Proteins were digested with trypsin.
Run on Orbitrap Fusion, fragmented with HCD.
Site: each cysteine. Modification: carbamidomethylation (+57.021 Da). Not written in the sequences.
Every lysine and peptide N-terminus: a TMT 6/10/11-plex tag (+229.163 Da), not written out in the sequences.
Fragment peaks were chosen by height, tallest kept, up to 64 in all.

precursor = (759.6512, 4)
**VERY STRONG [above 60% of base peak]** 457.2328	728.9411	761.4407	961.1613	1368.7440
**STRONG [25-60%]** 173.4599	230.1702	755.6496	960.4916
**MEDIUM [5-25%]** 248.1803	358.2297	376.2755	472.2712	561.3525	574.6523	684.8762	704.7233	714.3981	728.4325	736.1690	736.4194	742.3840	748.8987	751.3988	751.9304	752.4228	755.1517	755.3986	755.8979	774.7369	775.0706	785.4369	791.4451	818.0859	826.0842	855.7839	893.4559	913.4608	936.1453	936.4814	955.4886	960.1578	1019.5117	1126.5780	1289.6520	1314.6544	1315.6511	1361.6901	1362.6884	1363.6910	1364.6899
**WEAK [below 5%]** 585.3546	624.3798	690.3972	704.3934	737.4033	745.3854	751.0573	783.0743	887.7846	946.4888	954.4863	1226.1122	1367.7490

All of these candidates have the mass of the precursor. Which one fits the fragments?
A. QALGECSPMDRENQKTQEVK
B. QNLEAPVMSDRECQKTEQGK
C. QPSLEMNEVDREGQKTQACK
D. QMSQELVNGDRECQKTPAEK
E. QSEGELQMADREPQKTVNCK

The answer is B. Matching b and y ions: 3 for A, 15 for B, 5 for C, 4 for D and 3 for E.

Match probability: 0.99
Peak assignments:
376.2755: y1
561.3525: y3
690.3972: y4
791.4451: y5
574.6523: y10^3
751.0573: y15^3
774.7369: y16^3
1226.1122: y17^2
893.4559: y19^3
358.2297: b1
472.2712: b2
585.3546: b3
714.3981: b4
785.4369: b5
1314.6544: b10
1019.5117: y13-NH3^2
755.1517: p-H2O^4
755.3986: p-NH3^4
230.1702: cleaved tag
755.6496: p-NH3^4 13C
755.8979: p-NH3^4 13C2
775.0706: y16^3 13C
1315.6511: b10 13C